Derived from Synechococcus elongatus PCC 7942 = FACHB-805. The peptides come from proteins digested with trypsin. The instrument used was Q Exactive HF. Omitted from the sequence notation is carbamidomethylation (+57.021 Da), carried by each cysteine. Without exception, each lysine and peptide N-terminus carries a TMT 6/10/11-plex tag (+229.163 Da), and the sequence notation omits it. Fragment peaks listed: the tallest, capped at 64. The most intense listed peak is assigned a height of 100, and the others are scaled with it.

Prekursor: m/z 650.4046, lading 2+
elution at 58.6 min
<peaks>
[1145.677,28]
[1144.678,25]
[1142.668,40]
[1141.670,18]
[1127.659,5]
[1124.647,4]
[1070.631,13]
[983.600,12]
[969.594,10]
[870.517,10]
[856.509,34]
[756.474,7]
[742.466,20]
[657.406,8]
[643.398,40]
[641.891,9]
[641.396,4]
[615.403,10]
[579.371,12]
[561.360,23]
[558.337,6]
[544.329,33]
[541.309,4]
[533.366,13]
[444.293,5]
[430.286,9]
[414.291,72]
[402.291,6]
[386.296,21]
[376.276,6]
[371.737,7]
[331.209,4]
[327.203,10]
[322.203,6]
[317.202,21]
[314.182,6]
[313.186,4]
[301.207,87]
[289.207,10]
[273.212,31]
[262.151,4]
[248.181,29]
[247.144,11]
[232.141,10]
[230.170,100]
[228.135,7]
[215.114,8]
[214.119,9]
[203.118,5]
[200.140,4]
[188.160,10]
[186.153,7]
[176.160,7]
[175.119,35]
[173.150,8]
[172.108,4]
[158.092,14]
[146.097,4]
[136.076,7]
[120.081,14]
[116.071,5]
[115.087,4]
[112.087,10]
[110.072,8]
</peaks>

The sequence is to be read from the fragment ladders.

With m/z 650.4046 and charge 2+, the precursor has a neutral mass of 1298.795 Da.

The y series is read from the C-terminus and starts from water plus a proton (19.018):
y1 175.119: +156.101 = R
y2 232.141: +57.022 = G
y3 331.209: +99.068 = V
y4 444.293: +113.084 = L/I
y5 558.337: +114.044 = N
y6 657.406: +99.069 = V
y7 756.474: +99.068 = V
y8 870.517: +114.043 = N
y9 983.600: +113.083 = L/I
Delta mass, final y ion to intact peptide (MH+): 316.20 = S with the terminal +229.16

b ions in order from the N-terminus, measured from a proton (1.007):
b1 317.202: +316.195 = S with the terminal +229.16
b2 430.286: +113.084 = L/I
b3 544.329: +114.043 = N
b4 643.398: +99.069 = V
b5 742.466: +99.068 = V
b6 856.509: +114.043 = N
b7 969.594: +113.085 = L/I
Last b -> MH+ - H2O (whole peptide): 312.20 = possibly R + R

Match = SLNVVNLVGR, mass (calc.) = 1298.787 Da. These steps cannot tell L from I.

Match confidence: 90%
Fragment ions: 112.087 imm. R-17 | 158.092 y1-17 | 175.119 y1 | 215.114 y2-17 | 230.170 tag ion | 232.141 y2 | 289.207 a1 | 313.186 internal NVV | 314.182 y3-17 | 317.202 b1 | 327.203 internal LNV | 331.209 y3 | 402.291 a2 | 430.286 b2 | 444.293 y4 | 541.309 y5-17 | 544.329 b3 | 558.337 y5 | 615.403 a4 | 641.396 precursor-18^2 | 641.891 precursor-17^2 | 643.398 b4 | 657.406 y6 | 742.466 b5 | 756.474 y7 | 856.509 b6 | 870.517 y8 | 969.594 b7 | 983.600 y9